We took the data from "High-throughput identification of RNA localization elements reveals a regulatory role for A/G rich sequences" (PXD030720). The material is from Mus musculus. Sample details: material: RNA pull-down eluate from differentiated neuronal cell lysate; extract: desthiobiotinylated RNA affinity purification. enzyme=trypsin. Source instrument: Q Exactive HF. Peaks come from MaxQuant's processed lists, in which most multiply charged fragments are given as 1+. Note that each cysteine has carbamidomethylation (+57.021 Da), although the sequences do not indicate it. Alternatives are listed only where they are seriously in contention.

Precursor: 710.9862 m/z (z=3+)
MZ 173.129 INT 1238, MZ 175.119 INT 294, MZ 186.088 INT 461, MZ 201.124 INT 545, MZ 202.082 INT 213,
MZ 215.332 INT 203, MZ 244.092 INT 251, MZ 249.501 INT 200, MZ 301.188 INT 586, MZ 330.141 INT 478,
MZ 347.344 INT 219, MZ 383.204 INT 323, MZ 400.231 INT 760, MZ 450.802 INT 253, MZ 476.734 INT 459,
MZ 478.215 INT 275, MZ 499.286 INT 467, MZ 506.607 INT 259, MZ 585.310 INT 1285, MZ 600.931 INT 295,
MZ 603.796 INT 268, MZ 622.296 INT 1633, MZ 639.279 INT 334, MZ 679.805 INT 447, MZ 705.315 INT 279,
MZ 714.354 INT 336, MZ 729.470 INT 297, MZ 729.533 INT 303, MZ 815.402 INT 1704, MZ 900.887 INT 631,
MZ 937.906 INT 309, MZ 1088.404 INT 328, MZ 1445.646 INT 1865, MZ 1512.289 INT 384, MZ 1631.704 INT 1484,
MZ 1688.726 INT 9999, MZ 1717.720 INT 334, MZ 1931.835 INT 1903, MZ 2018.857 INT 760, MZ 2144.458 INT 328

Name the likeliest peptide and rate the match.
LSGGQGGESDGFSHTEGQPQR
Certainty: 0.99
Not ruled out: none

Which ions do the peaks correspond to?
1688.726 [y16]; 1445.646 [y13]; 815.402 [y7]; 622.296 [y11²⁺]; 1631.704 [y15]; 585.310 [y5]; 173.129 [a2]; 400.231 [y3]; 201.124 [b2]; 330.141 [int SGGQ]; 186.088 [int GQ]; 476.734 [y8²⁺]; 679.805 [y12²⁺]; 714.354 [y6]; 383.204 [y3-NH3]; 175.119 [y1]; 705.315 [parent-NH3³⁺]; 244.092 [int GGE]; 202.082 [int SGG]

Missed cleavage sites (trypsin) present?
No.